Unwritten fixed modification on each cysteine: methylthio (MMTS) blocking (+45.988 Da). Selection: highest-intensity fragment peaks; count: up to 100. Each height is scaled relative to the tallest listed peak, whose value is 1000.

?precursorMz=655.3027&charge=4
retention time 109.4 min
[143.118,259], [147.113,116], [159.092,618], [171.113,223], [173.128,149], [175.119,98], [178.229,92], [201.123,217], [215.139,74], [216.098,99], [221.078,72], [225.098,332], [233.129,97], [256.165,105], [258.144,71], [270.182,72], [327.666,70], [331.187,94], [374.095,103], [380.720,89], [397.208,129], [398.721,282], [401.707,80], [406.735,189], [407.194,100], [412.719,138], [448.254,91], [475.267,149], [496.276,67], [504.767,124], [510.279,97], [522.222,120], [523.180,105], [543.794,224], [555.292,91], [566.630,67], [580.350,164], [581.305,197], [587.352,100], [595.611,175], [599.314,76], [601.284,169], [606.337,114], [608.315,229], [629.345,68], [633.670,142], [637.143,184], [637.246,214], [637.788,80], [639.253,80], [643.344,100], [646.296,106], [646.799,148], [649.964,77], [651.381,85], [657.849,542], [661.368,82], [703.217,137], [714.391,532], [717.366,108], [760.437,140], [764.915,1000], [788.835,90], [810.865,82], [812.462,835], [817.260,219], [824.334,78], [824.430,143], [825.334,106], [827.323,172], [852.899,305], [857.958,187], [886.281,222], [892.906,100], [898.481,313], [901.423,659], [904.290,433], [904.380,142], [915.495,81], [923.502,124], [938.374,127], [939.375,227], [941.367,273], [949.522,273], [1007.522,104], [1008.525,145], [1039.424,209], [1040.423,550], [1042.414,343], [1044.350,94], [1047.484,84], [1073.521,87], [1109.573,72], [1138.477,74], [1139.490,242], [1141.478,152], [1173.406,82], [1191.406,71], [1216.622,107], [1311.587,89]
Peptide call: SHCVDDNSWTLVEHHPQLGLER
Estimated probability: 99%
Mods: only the fixed ones; Calculated monoisotopic mass: 2617.1802 Da; Error: +0.6 ppm; Explained intensity: 38%; Cleavages seen: 15 of 21; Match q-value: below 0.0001; Protein: Growth factor receptor-bound protein 10 (Grb10, Q60760); Position in protein: 229-250; Protein's organism: Mus musculus; Measured neutral mass: 2617.182 Da; Stretches of unproven order: S1-H2, P16-Q17, L18-E21
Assigned peaks: 159.092 -> imm. W, 175.119 -> y1, 225.098 -> b2, 374.095 -> b3, 406.735 -> y7^2, 475.267 -> y8^2, 510.279 -> y13^3, 543.794 -> y9^2, 587.352 -> y5, 599.314 -> y10-H2O^2, 608.315 -> y10^2, 657.849 -> y11^2, 703.217 -> b6, 714.391 -> y12^2, 764.915 -> y13^2, 812.462 -> y7, 817.260 -> b7, 857.958 -> y14^2, 886.281 -> b8-H2O, 904.290 -> b8, 949.522 -> y8, 1073.521 -> y18^2, 1173.406 -> b10-H2O

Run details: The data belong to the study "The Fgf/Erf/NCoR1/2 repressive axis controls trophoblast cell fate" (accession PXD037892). Origin (species): Mus musculus. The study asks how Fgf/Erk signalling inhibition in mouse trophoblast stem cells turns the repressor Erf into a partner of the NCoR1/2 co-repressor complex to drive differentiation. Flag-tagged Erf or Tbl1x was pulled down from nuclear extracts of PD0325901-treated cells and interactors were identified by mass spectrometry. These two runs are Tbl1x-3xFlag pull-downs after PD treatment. Anti-FLAG M2 co-immunoprecipitation from nuclear extracts of Tbl1x-3xFlag trophoblast stem cells; on-bead trypsin/LysC digestion; nano RSLC coupled to Orbitrap Fusion Lumos or Q Exactive HF. Experimental condition: strain: TSGFP trophoblast stem cell line; material: trophoblast stem cells; genotype: Tbl1x-3xFlag overexpression; treatment: PD0325901; dose: 3 µM; extract: anti-FLAG co-immunoprecipitation of nuclear extract, on-bead digest; method: Orbitrap Fusion Lumos. Peptides were generated by digestion with trypsin. For these spectra the fragmentation method was HCD.